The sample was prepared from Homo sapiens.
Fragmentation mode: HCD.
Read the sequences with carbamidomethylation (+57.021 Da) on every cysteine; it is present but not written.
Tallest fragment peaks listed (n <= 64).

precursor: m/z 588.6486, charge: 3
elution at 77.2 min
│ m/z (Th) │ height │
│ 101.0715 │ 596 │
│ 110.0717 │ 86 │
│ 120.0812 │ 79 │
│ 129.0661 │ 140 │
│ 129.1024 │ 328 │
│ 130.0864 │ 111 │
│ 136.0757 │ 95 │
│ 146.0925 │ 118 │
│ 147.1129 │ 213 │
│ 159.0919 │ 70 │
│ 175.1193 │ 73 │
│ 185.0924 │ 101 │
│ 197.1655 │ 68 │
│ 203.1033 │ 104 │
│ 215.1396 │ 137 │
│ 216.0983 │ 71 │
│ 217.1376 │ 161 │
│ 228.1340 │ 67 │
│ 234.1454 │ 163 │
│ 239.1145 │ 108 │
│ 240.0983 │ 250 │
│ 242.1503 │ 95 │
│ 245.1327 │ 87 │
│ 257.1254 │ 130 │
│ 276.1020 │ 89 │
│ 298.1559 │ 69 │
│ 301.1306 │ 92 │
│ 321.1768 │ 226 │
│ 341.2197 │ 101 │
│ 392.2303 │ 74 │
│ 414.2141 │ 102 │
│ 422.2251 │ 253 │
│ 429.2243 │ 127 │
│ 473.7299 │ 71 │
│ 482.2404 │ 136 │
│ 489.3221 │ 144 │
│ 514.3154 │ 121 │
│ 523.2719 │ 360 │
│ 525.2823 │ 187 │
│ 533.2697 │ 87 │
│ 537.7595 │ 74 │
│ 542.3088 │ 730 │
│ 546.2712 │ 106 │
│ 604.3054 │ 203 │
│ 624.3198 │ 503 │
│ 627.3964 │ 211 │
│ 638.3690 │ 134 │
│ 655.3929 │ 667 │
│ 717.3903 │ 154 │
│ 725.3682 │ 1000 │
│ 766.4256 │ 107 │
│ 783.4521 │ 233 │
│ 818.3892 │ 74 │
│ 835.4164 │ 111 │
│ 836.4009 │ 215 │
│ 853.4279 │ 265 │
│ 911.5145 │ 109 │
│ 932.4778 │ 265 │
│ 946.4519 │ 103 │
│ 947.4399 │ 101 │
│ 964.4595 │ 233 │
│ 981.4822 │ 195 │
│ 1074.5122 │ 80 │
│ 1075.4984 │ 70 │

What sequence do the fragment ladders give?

Taking the precursor at m/z 588.6486 with its charge of 3+, we get a neutral mass of 1762.924 Da.

y series, C-terminal end first, starting from the mass of water plus a proton (19.018):
y1 147.1129: +128.0951 = K
y2 234.1454: +87.0325 = S
y3 321.1768: +87.0314 = S
y4 422.2251: +101.0483 = T
y5 523.2719: +101.0468 = T
y6 624.3198: +101.0479 = T
y7 725.3682: +101.0484 = T
y8 853.4279: +128.0597 = Q
y9 981.4822: +128.0543 = Q
End of the y ladder to MH+: 782.45 = an open gap

b ladder, read from the N-terminal end, beginning with a proton (1.007):
b 429.2243: +428.2170 = an open gap
b 542.3088: +113.0845 = L/I
b 655.3929: +113.0841 = L/I
b 783.4521: +128.0592 = Q
b 911.5145: +128.0624 = Q

What the steps support is <428.2170>LLQQQTTTTSSK; they leave the rest open. L is written for L/I.

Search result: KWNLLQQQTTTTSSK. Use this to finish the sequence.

KWN accounts for the 428.2170 gap (calc. 428.217).
Calculated mass 1762.921 Da; observed 1762.924 Da.

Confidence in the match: confident, 99%
Interpreted peaks:
y7: 725.3682
b4: 542.3088
b5: 655.3929
immonium Q: 101.0715
y6: 624.3198
y5: 523.2719
y1-H2O: 129.1024
y8: 853.4279
y4: 422.2251
b6: 783.4521
y9-NH3: 964.4595
y3: 321.1768
y8-NH3: 836.4009
y1: 147.1129
a5: 627.3964
y9: 981.4822
b4-NH3: 525.2823
y2: 234.1454
y9-H2O 2+: 482.2404
b5-NH3: 638.3690
internal QQ: 257.1254
b3: 429.2243
a4: 514.3154
y8-H2O: 835.4164
y1-NH3: 130.0864
b7: 911.5145
b6-NH3: 766.4256
y10-H2O 2+: 546.2712
y4-NH3 2+: 203.1033
internal WNL: 414.2141
internal NLL: 341.2197
internal LQ: 242.1503
internal WN: 301.1306
b6 2+: 392.2303
immonium W: 159.0919
b2-NH3: 298.1559
internal NL: 228.1340